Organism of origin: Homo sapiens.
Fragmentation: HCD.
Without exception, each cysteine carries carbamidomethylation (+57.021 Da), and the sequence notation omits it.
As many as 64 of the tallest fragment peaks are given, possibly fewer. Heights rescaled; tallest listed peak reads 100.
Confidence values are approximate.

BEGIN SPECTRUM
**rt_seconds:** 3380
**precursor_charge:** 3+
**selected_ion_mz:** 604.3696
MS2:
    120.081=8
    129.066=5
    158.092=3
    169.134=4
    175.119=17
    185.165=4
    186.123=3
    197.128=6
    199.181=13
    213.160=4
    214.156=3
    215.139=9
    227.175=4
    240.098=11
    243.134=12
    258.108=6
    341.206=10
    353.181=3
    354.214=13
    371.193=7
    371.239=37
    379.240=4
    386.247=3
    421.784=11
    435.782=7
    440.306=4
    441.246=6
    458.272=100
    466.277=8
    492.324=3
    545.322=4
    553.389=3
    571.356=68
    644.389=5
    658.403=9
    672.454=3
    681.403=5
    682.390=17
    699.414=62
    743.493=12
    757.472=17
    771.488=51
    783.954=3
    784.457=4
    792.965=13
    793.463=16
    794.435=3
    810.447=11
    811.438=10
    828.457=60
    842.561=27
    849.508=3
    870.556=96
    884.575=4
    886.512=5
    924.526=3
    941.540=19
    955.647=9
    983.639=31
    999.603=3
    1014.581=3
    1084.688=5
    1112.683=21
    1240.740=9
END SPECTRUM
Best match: [+42.0106]-KLRLFAVLEQLSPVR, strong; alternatively K[+42.0106]LRLFAVLEQLSPVR, very weak
The site of the modification is ambiguous.
Error: +2.3 ppm
Backbone bonds with an ion: 8 of 14
Source protein: WD repeat-containing protein WRAP73 (WRAP73, Q9P2S5)
Residues: 363-377
Taxon: Homo sapiens
Residues whose order the peaks leave open: K1-A6, P13-V14
Matched peaks (best match): 120.081 -> immonium F, 158.092 -> y1-NH3, 169.134 -> internal-PV-CO, 175.119 -> y1, 185.165 -> internal-VL-CO, 186.123 -> y3^2, 197.128 -> internal-PV, 213.160 -> internal-VL, 215.139 -> internal-LE-CO, 240.098 -> internal-EQ-H2O, 243.134 -> internal-LE, 258.108 -> internal-EQ, 341.206 -> y6-H2O^2, 353.181 -> internal-LEQ-H2O, 354.214 -> y3-NH3, 371.193 -> internal-LEQ, 371.239 -> y3, 386.247 -> b6^2, 435.782 -> b7^2, 441.246 -> y4-NH3, 458.272 -> y4, 492.324 -> b8^2, 571.356 -> y5, 681.403 -> y6-H2O, 682.390 -> y6-NH3, 699.414 -> y6, 743.493 -> a6, 771.488 -> b6, 810.447 -> y7-H2O, 811.438 -> y7-NH3, 828.457 -> y7, 842.561 -> a7, 870.556 -> b7, 941.540 -> y8, 955.647 -> a8, 983.639 -> b8, 1084.688 -> a9, 1112.683 -> b9, 1240.740 -> b10